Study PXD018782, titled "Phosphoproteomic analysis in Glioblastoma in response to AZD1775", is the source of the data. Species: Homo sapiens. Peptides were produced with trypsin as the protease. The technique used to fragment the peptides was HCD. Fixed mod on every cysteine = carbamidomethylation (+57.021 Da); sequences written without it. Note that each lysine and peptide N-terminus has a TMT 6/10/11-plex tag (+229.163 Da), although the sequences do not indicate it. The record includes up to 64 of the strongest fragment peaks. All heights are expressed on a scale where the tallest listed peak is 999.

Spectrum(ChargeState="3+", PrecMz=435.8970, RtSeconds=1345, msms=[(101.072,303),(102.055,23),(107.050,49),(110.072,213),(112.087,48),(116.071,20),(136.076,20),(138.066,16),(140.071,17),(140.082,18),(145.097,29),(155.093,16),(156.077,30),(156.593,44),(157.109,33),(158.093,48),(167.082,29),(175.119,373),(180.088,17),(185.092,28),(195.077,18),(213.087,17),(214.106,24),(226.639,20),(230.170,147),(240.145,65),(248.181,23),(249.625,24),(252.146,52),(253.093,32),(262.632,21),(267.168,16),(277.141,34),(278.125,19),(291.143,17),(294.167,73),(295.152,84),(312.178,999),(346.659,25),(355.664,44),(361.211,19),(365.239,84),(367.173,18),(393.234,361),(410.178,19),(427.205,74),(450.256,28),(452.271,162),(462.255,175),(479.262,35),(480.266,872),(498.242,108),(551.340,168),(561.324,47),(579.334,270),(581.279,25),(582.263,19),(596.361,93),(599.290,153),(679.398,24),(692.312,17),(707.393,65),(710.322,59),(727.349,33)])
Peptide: YSVQTADHR (confidence 0.99)
PTMs: only the fixed ones
Chemical formula: C53[13C]4H89N16[15N]O18
Calculated monoisotopic mass: 1304.6676 Da
Precursor error: +1.2 ppm
Share of listed intensity explained: 87%
Cleavages seen: 8 of 8
Measured neutral mass: 1304.669 Da
Residues the ladder does not order: none
Annotated peaks:
y2 312.178
b2 480.266
y1 175.119
b1 393.234
Q immonium 101.072
b3 579.334
H immonium 110.072
b2-H2O 462.255
a3 551.340
a2 452.271
y5 599.290
intact tag 230.170
y4 498.242
a1 365.239
y2-NH3 295.152
y3 427.205
y2-H2O 294.167
b4 707.393
y6-NH3 710.322
R-NH3 immonium 112.087
y1-NH3 158.093
b3-H2O 561.324
y2++ 156.593
y6-NH3++ 355.664
y1-H2O 157.109
y6 727.349
DH internal 253.093
y5-H2O 581.279
y3++ 214.106
y4++ 249.625
a4 679.398
Y immonium 136.076
y5-NH3 582.263
y3-NH3 410.178
y5-H2O++ 291.143